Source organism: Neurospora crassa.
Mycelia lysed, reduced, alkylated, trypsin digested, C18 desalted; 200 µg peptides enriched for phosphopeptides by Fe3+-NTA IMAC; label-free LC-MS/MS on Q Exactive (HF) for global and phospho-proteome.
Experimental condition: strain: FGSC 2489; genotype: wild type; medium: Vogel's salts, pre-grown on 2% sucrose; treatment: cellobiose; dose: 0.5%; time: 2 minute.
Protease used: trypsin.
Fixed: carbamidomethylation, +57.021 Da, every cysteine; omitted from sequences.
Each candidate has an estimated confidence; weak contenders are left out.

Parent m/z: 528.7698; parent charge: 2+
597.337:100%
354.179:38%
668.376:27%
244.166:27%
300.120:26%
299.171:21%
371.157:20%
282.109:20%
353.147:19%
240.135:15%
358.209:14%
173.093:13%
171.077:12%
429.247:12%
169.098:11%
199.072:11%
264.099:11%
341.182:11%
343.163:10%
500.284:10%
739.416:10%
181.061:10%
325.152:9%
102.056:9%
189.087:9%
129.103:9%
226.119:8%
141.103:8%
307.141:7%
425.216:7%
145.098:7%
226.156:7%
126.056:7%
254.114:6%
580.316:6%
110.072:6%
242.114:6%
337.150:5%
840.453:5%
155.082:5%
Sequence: ESTAAPAANPK - firm, 99%
Elemental formula: C44H73N13O17
Precursor error: +0.3 ppm
Matched intensity: 75%
Backbone bonds with an ion: 8 of 10
Source protein: Large ribosomal subunit protein bL12m (mrpl12, Q7RYV0)
Species: Neurospora crassa
Specificity: one end was not made by the enzyme
Stretches of unproven order: E1-S2, P10-K11
Assignments: 102.056 [a1], 129.103 [y1-18], 141.103 [int AP-28], 145.098 [int TA-28], 155.082 [int TA-18], 169.098 [int AP], 173.093 [int TA], 189.087 [a2], 199.072 [b2-18], 226.156 [y2-18], 240.135 [int AAP], 244.166 [y2], 299.171 [y6^2], 300.120 [b3-18], 341.182 [y3-17], 354.179 [int PAAN], 358.209 [y3], 371.157 [b4-18], 429.247 [y4], 500.284 [y5], 580.316 [y6-17], 597.337 [y6], 668.376 [y7], 739.416 [y8], 840.453 [y9]